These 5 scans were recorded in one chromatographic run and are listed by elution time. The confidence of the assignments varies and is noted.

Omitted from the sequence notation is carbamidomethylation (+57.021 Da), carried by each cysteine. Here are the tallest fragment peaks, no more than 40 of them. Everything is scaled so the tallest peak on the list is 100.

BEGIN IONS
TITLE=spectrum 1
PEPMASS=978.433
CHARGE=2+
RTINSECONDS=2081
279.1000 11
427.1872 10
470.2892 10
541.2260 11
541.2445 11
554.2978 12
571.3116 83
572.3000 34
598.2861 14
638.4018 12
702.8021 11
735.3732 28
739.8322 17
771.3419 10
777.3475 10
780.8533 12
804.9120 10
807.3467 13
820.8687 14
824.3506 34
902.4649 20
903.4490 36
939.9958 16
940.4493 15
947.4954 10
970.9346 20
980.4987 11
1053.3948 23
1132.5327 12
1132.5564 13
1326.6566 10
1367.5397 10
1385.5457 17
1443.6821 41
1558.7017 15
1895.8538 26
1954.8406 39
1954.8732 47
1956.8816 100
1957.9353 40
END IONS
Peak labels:
- 572.30: y6
- 735.37: y7
- 903.45: y9
- 1132.53: y11
- 1443.68: y14
- 1558.70: y15
- 824.35: b7
- 771.34: y15-NH3++
- 1367.54: b12-NH3
- 427.19: int. DPDV
- 541.23: int. PDVND
Assignment: AYYDPDVNDPAYPGVN(+0.98)GK (prob. 65%)

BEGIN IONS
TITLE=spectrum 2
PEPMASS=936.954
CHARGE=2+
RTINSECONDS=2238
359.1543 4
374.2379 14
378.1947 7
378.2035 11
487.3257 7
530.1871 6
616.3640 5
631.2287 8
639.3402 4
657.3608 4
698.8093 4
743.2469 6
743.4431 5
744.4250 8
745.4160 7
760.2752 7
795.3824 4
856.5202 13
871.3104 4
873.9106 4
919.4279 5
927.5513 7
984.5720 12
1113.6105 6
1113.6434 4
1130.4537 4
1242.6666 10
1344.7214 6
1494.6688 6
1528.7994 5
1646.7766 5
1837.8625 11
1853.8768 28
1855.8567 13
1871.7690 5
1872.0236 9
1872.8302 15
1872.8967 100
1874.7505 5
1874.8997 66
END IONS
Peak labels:
- 374.24: y3
- 487.33: y4
- 743.44: y6
- 856.52: y7
- 927.55: y8
- 984.57: y9
- 1113.61: y10
- 1242.67: y11
- 1528.80: y14
- 530.19: b5
- 631.23: b6
- 760.28: b7
- 1130.45: b11
- 743.25: b7-NH3
- 871.31: b8-H2O
- 359.15: int. QTE
Assignment: NDN(+0.98)GQTEQ(+0.98)GALQQLNIK (prob. 75%); alternatively N(+0.98)DNGQTEQ(+0.98)GALQQLNIK (prob. 15%); alternatively NDNGQ(+0.98)TEQ(+0.98)GALQQLNIK (prob. 5%)

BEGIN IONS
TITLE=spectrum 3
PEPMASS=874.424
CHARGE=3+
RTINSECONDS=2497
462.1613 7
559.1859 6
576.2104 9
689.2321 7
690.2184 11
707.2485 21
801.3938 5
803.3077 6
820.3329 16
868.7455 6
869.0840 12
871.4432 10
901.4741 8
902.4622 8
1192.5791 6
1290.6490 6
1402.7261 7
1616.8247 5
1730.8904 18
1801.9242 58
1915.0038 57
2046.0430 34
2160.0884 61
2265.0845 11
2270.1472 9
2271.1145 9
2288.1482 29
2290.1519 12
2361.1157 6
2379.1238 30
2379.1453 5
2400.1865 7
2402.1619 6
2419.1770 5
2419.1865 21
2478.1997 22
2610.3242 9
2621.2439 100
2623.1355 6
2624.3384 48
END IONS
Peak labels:
- 1290.65: y11
- 1616.82: y14
- 1730.89: y15
- 1801.92: y16
- 1915.00: y17
- 2046.04: y18
- 2160.09: y19
- 2288.15: y20
- 2419.19: y21
- 462.16: b4
- 576.21: b5
- 707.25: b6
- 820.33: b7
- 2270.15: y20-H2O
- 2271.11: y20-NH3
- 2402.16: y21-NH3
- 559.19: b5-NH3
- 689.23: b6-H2O
- 690.22: b6-NH3
- 803.31: b7-NH3
- 868.75: precursor-NH3+++
- 2621.24: precursor
- 869.08: precursor-NH3+++ 13C
Assignment: SDMQNMIANNVIVENRNPQ(+0.98)GFTK (prob. 30%); alternatively SDMQNMIANNVIVEN(+0.98)RNPQGFTK (prob. 25%); alternatively SDMQNMIANNVIVENRN(+0.98)PQGFTK (prob. 20%); alternatively SDMQNMIANN(+0.98)VIVENRNPQGFTK (prob. 10%)

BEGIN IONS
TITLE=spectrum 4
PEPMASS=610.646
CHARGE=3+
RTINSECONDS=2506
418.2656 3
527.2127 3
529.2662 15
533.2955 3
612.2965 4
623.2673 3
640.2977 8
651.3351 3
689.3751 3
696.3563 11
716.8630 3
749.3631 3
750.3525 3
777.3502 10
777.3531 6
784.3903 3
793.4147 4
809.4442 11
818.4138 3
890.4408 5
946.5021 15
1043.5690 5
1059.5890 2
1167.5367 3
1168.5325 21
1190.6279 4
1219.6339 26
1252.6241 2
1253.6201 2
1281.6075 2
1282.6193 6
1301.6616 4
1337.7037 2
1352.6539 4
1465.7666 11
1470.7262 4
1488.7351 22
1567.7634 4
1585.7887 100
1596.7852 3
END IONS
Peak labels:
- 418.27: y4
- 533.30: y5
- 696.36: y6
- 809.44: y7
- 946.50: y8
- 1059.59: y9
- 1488.74: y13
- 1585.79: y14
- 529.27: y14+++
- 1596.79: b14
- 1470.73: y13-H2O
- 1567.76: y14-H2O
- 784.39: y14-H2O++
- 527.21: int. PGEQ(+0.98)N
- 640.30: int. PGEQ(+0.98)NL
Assignment: MLPGEQ(+0.98)NLHIYDLASK (prob. 60%); alternatively MLPGEQN(+0.98)LHIYDLASK (prob. 35%)

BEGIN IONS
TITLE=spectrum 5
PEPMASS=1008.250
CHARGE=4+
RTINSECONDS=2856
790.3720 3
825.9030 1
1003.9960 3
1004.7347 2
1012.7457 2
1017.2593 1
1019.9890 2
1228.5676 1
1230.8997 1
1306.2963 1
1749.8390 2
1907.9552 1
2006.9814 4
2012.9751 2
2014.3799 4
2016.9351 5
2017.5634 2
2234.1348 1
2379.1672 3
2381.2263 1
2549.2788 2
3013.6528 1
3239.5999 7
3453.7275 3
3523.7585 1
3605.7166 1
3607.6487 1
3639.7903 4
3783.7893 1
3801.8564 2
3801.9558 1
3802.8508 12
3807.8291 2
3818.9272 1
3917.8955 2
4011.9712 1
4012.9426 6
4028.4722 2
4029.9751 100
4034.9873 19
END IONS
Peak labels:
- 825.90: y15++
- 2234.13: y20
- 2549.28: y23
- 3453.73: y32
- 3639.79: y34
- 3802.85: y35
- 1306.30: y36+++
- 790.37: b7
- 1004.00: precursor-NH3++++
- 4029.98: precursor
Assignment: INYDANVPTDHLAGPAFQIQITPPSTNKEGN(+0.98)AWTYGK (prob. 15%); alternatively INYDANVPTDHLAGPAFQIQITPPSTN(+0.98)KEGNAWTYGK (prob. 15%); alternatively INYDANVPTDHLAGPAFQ(+0.98)IQITPPSTNKEGNAWTYGK (prob. 5%)

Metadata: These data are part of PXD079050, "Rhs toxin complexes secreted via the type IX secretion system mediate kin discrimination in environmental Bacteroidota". Source species: Chryseobacterium nematophagum. Experimental condition: material: culture supernatant (secreted proteins); genotype: wild type; time: overnight culture; extract: TCA precipitation. Digestion was done with trypsin. Acquisition instrument: timsTOF HT.